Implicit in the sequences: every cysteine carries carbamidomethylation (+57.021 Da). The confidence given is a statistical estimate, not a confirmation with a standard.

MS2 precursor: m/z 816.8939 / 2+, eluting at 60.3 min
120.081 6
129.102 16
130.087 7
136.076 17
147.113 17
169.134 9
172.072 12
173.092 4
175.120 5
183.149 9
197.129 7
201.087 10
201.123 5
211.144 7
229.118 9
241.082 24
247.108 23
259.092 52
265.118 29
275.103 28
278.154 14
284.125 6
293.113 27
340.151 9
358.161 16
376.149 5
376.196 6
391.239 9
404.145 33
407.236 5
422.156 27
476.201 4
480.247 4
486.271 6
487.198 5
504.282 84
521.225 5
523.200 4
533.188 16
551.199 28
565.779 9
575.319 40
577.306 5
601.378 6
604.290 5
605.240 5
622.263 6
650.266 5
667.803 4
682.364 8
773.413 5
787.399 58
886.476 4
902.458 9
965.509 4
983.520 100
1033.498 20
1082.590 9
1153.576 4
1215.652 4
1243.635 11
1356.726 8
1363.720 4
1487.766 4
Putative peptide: EYEEVPVPDAPPYK (secure)
Elemental formula: C76H109N15O25
Theoretical neutral mass: 1631.7719 Da
Precursor error: +0.8 ppm
Intensity explained: 75%
Protein: Eukaryotic initiation factor 4B (EIF4B, D7FML6)
Organism: Ectocarpus siliculosus
Annotated peaks: 129.10: y(1)-H2O, 130.09: y(1)-NH3, 136.08: imm(Y), 147.11: y(1), 169.13: VP-CO internal, 197.13: VP internal, 201.12: EV-CO internal, 229.12: EV internal, 241.08: EE-H2O internal, 259.09: EE internal, 265.12: a(2), 275.10: b(2)-H2O, 284.13: PDA internal, 293.11: b(2), 340.15: EEV-H2O internal, 358.16: EEV internal, 404.15: b(3)-H2O, 422.16: b(3), 480.25: PVPDA internal, 486.27: y(4)-H2O, 504.28: y(4), 521.23: YEEV internal, 523.20: a(4), 533.19: b(4)-H2O, 551.20: b(4), 575.32: y(5), 650.27: b(5), 787.40: y(7), 886.48: y(8), 965.51: y(9)-H2O, 983.52: y(9), 1082.59: y(10)

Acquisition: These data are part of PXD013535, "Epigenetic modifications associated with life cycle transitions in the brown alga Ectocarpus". The specimen is from Ectocarpus siliculosus. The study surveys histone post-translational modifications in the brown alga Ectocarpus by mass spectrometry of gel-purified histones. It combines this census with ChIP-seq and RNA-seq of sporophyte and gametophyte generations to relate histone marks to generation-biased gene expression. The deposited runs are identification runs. Conditions of this sample: strain: Ec32; material: histones from isolated nuclei; extract: acid-extracted histones, SDS-PAGE gel band, protease digest. enzyme=trypsin. The measurements used Q Exactive HF-X as the mass spectrometer and HCD for fragmentation.